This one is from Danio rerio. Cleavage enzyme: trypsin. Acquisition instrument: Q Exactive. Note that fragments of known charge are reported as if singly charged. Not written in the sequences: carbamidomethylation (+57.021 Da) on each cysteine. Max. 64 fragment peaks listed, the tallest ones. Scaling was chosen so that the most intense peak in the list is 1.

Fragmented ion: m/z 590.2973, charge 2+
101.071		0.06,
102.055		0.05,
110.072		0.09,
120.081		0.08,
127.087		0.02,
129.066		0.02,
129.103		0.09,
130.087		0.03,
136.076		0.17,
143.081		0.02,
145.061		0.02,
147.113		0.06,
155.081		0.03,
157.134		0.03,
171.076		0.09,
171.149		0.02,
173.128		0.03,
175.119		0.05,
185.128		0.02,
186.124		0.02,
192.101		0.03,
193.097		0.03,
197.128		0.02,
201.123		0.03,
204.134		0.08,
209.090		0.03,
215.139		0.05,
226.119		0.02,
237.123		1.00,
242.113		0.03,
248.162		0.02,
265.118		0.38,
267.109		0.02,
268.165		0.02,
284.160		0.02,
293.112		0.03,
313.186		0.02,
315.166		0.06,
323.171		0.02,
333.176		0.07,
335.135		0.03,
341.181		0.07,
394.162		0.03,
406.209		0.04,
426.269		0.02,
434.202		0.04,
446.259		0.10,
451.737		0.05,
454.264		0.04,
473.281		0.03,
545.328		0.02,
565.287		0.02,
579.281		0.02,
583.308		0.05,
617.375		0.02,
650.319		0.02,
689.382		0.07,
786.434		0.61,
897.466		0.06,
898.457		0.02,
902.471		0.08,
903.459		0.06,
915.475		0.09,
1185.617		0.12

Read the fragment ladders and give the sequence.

In neutral form, the 2+ precursor at m/z 590.2973 has a mass of 1178.580 Da.

y-ion ladder, read starting at the C-terminus, from H2O plus a proton (19.018):
y1 147.113: +128.095 = K
y2 204.134: +57.021 = G
y3 333.176: +129.042 = E
y4 446.259: +113.083 = L/I
y5 545.328: +99.069 = V
y7 689.382: +144.054 = a mass that would fit G + S
y8 786.434: +97.052 = P
y9 915.475: +129.041 = E
Gap from the last y ion to MH+: 264.11 = a mass that would fit T + Y

The b ladder begins at 1.007 (a proton) and is read from the N-terminus:
b2 265.118: +264.111 = a mass that would fit T + Y
b3 394.162: +129.044 = E

Combined: [264.111 Da]EP[144.054 Da]VLEGK. These steps give only the mass of each gap. L stands for leucine or isoleucine, which have the same mass.

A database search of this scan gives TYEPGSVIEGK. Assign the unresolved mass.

264.111 = TY (calculated 264.111)
144.054 = GS (calculated 144.053)
Peptide mass: 1178.582 Da (calculated).

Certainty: 0.99
Peak identities: 147.11: y1, 204.13: y2, 333.18: y3, 446.26: y4, 545.33: y5, 689.38: y7, 786.43: y8, 915.48: y9, 265.12: b2, 394.16: b3, 129.10: y1-18, 130.09: y1-17, 186.12: y2-18, 315.17: y3-18, 897.47: y9-18, 898.46: y9-17, 237.12: a2, 127.09: internal PG-28, 145.06: internal GS, 155.08: internal PG, 242.11: internal PGS, 293.11: internal YE, 341.18: internal PGSV, 454.26: internal PGSVI, 583.31: internal PGSVIE, 102.06: imm E, 136.08: imm Y